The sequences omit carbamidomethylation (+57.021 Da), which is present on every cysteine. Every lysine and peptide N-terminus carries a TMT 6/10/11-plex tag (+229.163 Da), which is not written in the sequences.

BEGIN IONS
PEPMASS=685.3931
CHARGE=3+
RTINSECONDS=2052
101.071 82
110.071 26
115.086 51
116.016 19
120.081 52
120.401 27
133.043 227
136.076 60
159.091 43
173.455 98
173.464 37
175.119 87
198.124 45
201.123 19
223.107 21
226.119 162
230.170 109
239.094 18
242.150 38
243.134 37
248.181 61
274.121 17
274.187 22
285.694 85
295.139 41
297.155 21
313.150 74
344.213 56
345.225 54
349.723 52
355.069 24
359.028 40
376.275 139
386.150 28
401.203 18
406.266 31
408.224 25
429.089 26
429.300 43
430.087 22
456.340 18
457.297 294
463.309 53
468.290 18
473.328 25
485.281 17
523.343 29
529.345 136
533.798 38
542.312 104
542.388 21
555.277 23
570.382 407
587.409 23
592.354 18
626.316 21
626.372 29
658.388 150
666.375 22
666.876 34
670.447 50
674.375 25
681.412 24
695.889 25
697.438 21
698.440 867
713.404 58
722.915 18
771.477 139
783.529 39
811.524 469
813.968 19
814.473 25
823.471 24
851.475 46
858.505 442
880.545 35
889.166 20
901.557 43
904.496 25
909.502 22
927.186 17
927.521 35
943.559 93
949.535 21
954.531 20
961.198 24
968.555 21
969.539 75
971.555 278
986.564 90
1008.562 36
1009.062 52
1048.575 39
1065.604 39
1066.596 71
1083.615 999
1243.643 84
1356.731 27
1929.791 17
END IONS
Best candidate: NLLQLCPQSLEALAVR
Probability correct: 0.99
Modifications: only the fixed ones | Mass error: +0.9 ppm | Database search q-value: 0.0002 | Source protein: Connector enhancer of kinase suppressor of ras 1 (CNKSR1, Q969H4) | Location: 37-52 | Species: Homo sapiens | Measured neutral mass: 2053.157 Da
Explained peaks: imm(Q) 101.071, imm(C(cam)) 133.043, y1 175.119, internal-PQ-CO 198.124, internal-SL 201.123, internal-PQ 226.119, intact tag 230.170, internal-LQ 242.150, internal-LE 243.134, internal-LC 274.121, y2 274.187, internal-PQS-H2O 295.139, internal-PQS 313.150, b1 344.213, y3 345.225, internal-CPQ 386.150, internal-SLEA 401.203, a2 429.300, b2 457.297, y5 529.345, y10-NH3^2+ 533.798, y10^2+ 542.312, a3 542.388, internal-PQSLE 555.277, b3 570.382, internal-PQSLEA 626.316, y6 658.388, a4 670.447, b4-NH3 681.412, b4 698.440, y7 771.477, a5 783.529, b5 811.524, y8 858.505, a6 943.559, b6-NH3 954.531, y9-H2O 968.555, y9-NH3 969.539, b6 971.555, y9 986.564, y10-H2O 1065.604, y10-NH3 1066.596, y10 1083.615, y11 1243.643, y12 1356.731

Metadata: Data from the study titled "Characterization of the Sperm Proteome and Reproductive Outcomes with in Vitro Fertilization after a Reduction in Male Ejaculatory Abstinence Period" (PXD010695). The origin of the sample is Homo sapiens. Recorded for this sample: material: sperm from semen; clinical group: normal. Proteins were digested with trypsin. Instrument and fragmentation method: Orbitrap Fusion, HCD.